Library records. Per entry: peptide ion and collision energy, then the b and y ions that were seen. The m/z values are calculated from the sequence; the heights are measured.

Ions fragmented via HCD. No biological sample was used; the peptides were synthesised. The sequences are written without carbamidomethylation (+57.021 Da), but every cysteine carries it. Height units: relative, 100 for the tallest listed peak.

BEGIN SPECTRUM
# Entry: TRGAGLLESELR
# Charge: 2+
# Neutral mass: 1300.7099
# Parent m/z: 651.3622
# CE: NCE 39
peak_mz  I(rel)  ion
175.1190  88.0  y(1)
258.1561  16.0  b(2)
288.2030  100.0  y(2)
315.1775  2.0  b(3)
399.7271  2.0  b(8)(2+)
417.2456  3.0  y(3)
443.2361  6.0  b(5)
494.2771  2.0  y(9)(2+)
504.2776  33.0  y(4)
556.3202  27.0  b(6)
600.8384  9.0  y(11)(2+)
633.3203  16.0  y(5)
669.4042  22.0  b(7)
746.4043  25.0  y(6)
798.4468  25.0  b(8)
859.4883  10.0  y(7)
885.4789  12.0  b(9)
916.5098  28.0  y(8)
987.5469  24.0  y(9)
1014.5214  47.0  b(10)
1044.5684  65.0  y(10)
1127.6055  5.0  b(11)
END SPECTRUM

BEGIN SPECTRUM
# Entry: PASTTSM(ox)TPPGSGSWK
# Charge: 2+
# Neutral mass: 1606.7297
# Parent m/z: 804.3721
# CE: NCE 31
peak_mz  I(rel)  ion
147.1128  6.0  y(1)
169.0972  16.0  b(2)
256.1292  16.0  b(3)
333.1921  6.0  y(2)
357.1768  6.0  b(4)
420.2242  3.0  y(3)
458.2245  4.0  b(5)
477.2456  6.0  y(4)
545.2566  2.0  b(6)
564.2776  4.0  y(5)
621.2991  6.0  y(6)
692.2920  3.0  b(7)
718.3519  17.0  y(7)
720.3272  1.0  y(14)(2+)
793.3397  7.0  b(8)
815.4046  100.0  y(8)
916.4523  22.0  y(9)
1063.4877  8.0  y(10)
1150.5198  14.0  y(11)
1251.5674  10.0  y(12)
1352.6151  4.0  y(13)
1439.6471  4.0  y(14)
1510.6842  2.0  y(15)
END SPECTRUM

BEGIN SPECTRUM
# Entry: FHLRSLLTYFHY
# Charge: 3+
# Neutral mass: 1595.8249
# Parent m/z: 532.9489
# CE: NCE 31
peak_mz  I(rel)  ion
182.0812  12.8  y(1)
277.6635  5.3  b(4)(2+)
285.1346  72.4  b(2)
319.1401  58.5  y(2)
321.1795  11.7  b(5)(2+)
365.6634  6.4  y(5)(2+)
377.7216  26.6  b(6)(2+)
398.2187  4.3  b(3)
434.2636  29.8  b(7)(2+)
466.2085  16.0  y(3)
484.7874  29.8  b(8)(2+)
566.3191  43.6  b(9)(2+)
600.3140  10.6  y(9)(2+)
629.2719  19.2  y(4)
639.8533  10.6  b(10)(2+)
656.8561  100.0  y(10)(2+)
708.3828  4.3  b(11)(2+)
725.3855  29.8  y(11)(2+)
730.3195  28.7  y(5)
754.4359  20.2  b(6)
843.4036  10.6  y(6)
867.5200  8.5  b(7)
968.5676  11.7  b(8)
1131.6310  22.3  b(9)
1278.6993  6.4  b(10)
END SPECTRUM

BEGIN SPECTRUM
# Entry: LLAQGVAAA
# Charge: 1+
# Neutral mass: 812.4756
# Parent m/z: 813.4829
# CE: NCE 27
peak_mz  I(rel)  ion
161.0921  5.0  y(2)
227.1754  34.0  b(2)
232.1292  8.0  y(3)
298.2125  23.0  b(3)
388.2191  9.0  y(5)
426.2711  38.0  b(4)
483.2926  48.0  b(5)
516.2776  45.0  y(6)
582.3610  100.0  b(6)
587.3148  35.0  y(7)
653.3981  89.0  b(7)
724.4352  74.0  b(8)
END SPECTRUM

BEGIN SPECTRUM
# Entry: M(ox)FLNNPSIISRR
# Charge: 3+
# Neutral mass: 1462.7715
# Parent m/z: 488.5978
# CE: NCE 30
peak_mz  I(rel)  ion
175.1190  10.0  y(1)
295.1111  10.0  b(2)
408.1952  6.0  b(3)
414.7561  26.0  y(7)(2+)
418.2521  1.0  y(3)
471.7776  17.0  y(8)(2+)
528.7991  79.0  y(9)(2+)
531.3362  5.0  y(4)
585.3411  100.0  y(10)(2+)
644.4202  1.0  y(5)
658.8753  38.0  y(11)(2+)
828.5050  2.0  y(7)
END SPECTRUM

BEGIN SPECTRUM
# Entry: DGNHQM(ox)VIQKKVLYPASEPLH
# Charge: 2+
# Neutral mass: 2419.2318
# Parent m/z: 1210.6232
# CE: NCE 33
peak_mz  I(rel)  ion
156.0768  100.0  y(1)
269.1608  14.0  y(2)
366.2136  71.0  y(3)
424.1575  19.0  b(4)
495.2562  3.0  y(4)
552.2161  25.0  b(5)
582.2882  8.0  y(5)
653.3253  2.0  y(6)
699.2515  13.0  b(6)
750.3781  33.0  y(7)
798.3199  9.0  b(7)
835.9378  1.0  b(14)(2+)
911.4040  5.0  b(8)
913.4414  7.0  y(8)
1026.5255  4.0  y(9)
1039.4625  2.0  b(9)
1125.5939  1.0  y(10)
END SPECTRUM

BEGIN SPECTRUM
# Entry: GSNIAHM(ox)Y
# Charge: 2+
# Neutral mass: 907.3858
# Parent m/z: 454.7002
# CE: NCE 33
peak_mz  I(rel)  ion
145.0608  36.0  b(2)
182.0812  41.0  y(1)
259.1037  28.0  b(3)
269.1099  2.0  y(4)(2+)
329.1166  65.0  y(2)
426.1895  3.0  y(7)(2+)
466.1755  66.0  y(3)
537.2126  100.0  y(4)
650.2966  24.0  y(5)
727.3192  3.0  b(7)
764.3396  15.0  y(6)
END SPECTRUM

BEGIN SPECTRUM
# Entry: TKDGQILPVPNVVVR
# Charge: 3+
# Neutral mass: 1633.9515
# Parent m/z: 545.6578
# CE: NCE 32
peak_mz  I(rel)  ion
175.1190  6.0  y(1)
230.1499  3.0  b(2)
265.6321  1.0  b(5)(2+)
274.1874  3.0  y(2)
322.1741  4.0  b(6)(2+)
342.2136  46.0  y(6)(2+)
345.1768  1.0  b(3)
373.2558  9.0  y(3)
378.7162  5.0  b(7)(2+)
427.2425  5.0  b(8)(2+)
440.2742  3.0  y(8)(2+)
472.3242  10.0  y(4)
496.8162  2.0  y(9)(2+)
530.2569  13.0  b(5)
586.3671  16.0  y(5)
643.3409  41.0  b(6)
683.4199  100.0  y(6)
756.4250  25.0  b(7)
782.4883  4.0  y(7)
879.5411  63.0  y(8)
952.5462  10.0  b(9)
END SPECTRUM

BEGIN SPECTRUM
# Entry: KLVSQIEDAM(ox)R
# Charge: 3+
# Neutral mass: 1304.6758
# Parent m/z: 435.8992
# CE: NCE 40
peak_mz  I(rel)  ion
175.1190  100.0  y(1)
197.0994  4.1  y(3)(2+)
242.1863  22.4  b(2)
322.1544  20.4  y(2)
341.2547  63.3  b(3)
393.1915  44.9  y(3)
428.2867  26.5  b(4)
508.2184  67.3  y(4)
556.3453  69.4  b(5)
637.2610  46.9  y(5)
669.4294  10.2  b(6)
END SPECTRUM

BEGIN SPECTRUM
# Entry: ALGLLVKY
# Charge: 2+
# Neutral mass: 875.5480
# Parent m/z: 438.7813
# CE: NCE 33
peak_mz  I(rel)  ion
182.0812  21.3  y(1)
185.1284  50.0  b(2)
242.1499  35.0  b(3)
310.1761  100.0  y(2)
409.2445  28.8  y(3)
522.3286  20.0  y(4)
635.4127  6.2  y(5)
692.4341  58.8  y(6)
805.5182  3.8  y(7)
END SPECTRUM

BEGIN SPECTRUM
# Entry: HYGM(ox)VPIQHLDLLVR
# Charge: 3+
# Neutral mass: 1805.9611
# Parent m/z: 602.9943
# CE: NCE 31
peak_mz  I(rel)  ion
175.1190  30.3  y(1)
253.0968  3.0  b(4)(2+)
274.1874  7.6  y(2)
301.1295  84.9  b(2)
302.6310  4.5  b(5)(2+)
351.1574  18.2  b(6)(2+)
358.1510  4.5  b(3)
387.2714  9.1  y(3)
407.6995  3.0  b(7)(2+)
433.2664  50.0  y(7)(2+)
497.2956  3.0  y(8)(2+)
500.3555  42.4  y(4)
505.1864  24.2  b(4)
540.2582  48.5  b(9)(2+)
553.8376  3.0  y(9)(2+)
596.8002  6.1  b(10)(2+)
602.3641  92.4  y(10)(2+)
604.2548  97.0  b(5)
615.3824  81.8  y(5)
651.8983  15.1  y(11)(2+)
654.3137  15.1  b(11)(2+)
710.8557  7.6  b(12)(2+)
728.4665  80.3  y(6)
753.9267  36.4  y(13)(2+)
767.3978  3.0  b(13)(2+)
814.3916  28.8  b(7)
835.4584  28.8  y(14)(2+)
865.5254  100.0  y(7)
942.4502  34.8  b(8)
993.5840  39.4  y(8)
1106.6681  9.1  y(9)
1203.7208  47.0  y(10)
END SPECTRUM